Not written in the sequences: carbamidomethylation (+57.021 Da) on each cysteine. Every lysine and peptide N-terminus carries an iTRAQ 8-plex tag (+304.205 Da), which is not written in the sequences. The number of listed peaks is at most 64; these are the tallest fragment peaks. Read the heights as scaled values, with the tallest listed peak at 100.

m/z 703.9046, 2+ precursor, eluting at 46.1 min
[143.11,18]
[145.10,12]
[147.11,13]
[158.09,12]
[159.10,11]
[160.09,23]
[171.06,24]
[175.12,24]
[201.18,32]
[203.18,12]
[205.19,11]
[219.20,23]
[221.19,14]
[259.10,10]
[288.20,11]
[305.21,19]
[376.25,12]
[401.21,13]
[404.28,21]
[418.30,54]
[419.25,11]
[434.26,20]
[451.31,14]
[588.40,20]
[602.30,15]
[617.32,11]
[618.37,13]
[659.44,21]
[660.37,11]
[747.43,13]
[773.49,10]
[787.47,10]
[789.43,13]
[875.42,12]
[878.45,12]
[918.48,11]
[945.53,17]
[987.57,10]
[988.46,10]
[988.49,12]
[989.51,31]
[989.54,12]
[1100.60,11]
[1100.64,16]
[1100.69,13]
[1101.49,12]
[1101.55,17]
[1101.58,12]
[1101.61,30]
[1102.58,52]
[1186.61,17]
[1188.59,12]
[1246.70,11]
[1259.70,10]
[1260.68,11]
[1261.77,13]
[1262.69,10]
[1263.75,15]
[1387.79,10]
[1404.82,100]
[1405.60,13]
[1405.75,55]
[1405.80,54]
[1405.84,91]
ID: LAEEMLGLAR
Reliability: 90%
Modifications: only the fixed ones; Formula: C54[13C]7H107N16[15N]O18S; Monoisotopic mass: 1405.7906 Da; Precursor error: +2.9 ppm; Matched intensity: 13%; Bonds covered: 5 of 9; From protein: Vesicle transport protein USE1 (Use1, Q9CQ56); Protein positions: 183-192; Taxon: Mus musculus; Stretches of unproven order: L6-R10
What each peak is: 418.30 is b1; 989.51 is y9; 618.37 is b3; 789.43 is y7; 747.43 is b4; 158.09 is y1-NH3; 878.45 is b5; 660.37 is y6; 918.48 is y8

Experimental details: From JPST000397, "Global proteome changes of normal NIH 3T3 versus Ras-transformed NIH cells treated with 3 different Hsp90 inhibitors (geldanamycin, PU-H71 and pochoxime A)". Sample source (organism): Mus musculus. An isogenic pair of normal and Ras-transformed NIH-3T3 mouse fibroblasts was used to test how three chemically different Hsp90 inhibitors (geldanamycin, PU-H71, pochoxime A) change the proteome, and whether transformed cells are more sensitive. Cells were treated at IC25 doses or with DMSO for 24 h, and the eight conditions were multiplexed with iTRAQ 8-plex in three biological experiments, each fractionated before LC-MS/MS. The sample: material: cultured fibroblast cells; time: 24 h treatment; medium: DMEM with 10% fetal bovine serum; mixed in run: normal NIH-3T3 and Ras-transformed NIH-3T3 cells treated with vehicle (DMSO), geldanamycin, PU-H71 or pochoxime A. The protease here was trypsin. Acquired on TripleTOF 5600.